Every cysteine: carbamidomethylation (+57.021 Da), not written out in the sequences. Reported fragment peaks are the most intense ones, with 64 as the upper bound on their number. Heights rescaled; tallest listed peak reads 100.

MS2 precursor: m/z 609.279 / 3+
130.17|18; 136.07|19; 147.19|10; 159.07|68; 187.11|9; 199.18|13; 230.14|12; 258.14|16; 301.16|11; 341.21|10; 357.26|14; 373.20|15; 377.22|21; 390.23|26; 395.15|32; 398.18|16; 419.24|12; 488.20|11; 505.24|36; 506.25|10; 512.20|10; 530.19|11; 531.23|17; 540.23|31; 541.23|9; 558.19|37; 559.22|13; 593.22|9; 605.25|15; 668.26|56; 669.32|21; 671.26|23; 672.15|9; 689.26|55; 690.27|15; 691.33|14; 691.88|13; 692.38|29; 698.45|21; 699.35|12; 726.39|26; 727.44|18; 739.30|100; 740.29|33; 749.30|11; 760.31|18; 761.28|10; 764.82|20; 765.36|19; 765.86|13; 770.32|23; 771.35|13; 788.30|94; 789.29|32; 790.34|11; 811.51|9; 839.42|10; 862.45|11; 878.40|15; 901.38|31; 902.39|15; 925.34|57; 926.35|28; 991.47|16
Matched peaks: y1 +K (147.19), y3 +NE (390.23), y4 +D (505.24), y5 +Y (668.26), y6 +A (739.30), y7 +W (925.34), b3 +EQH (395.15), b4 +Y (558.19), b5 +M (689.26), b6 +V (788.30), b7 +I (901.38), y4-NH3 (488.20), b4-H2O (540.23), b5-H2O (671.26), b6-H2O (770.32), a2 (230.14), a4 (530.19), a6 (760.31), b2 or y2-H2O (258.14), immonium Y (136.07), immonium W (159.07), y4 iso1 (506.25), b4-H2O iso1 (541.23), b4 iso1 (559.22), y5 iso1 (669.32), b5-H2O iso1 (672.15), b5 iso1 (690.27), y6 iso1 (740.29), b6-H2O iso1 (771.35), b6 iso1 (789.29), b7 iso1 (902.39), y7 iso1 (926.35)
Candidate peptides:
- EQHYMVIWAYDNEK | very high
Chemical formula: C83H116N20O25S
Monoisotopic mass: 1824.8141 Da
Intensity explained: 68%
Bonds covered: 10 of 13
Protein match: Uncharacterized protein (Tery_3659, Q10YF3)
Residues: 92-105
Residues whose order the peaks leave open: E1-H3, N12-E13

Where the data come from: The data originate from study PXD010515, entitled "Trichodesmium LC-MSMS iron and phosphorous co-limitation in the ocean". The sample originates from Trichodesmium erythraeum IMS101. Conditions of this sample: strain: IMS101. Cleaved with trypsin. The instrument in this experiment was Orbitrap Fusion. MS2 resolution: low (0.5 m/z tolerance).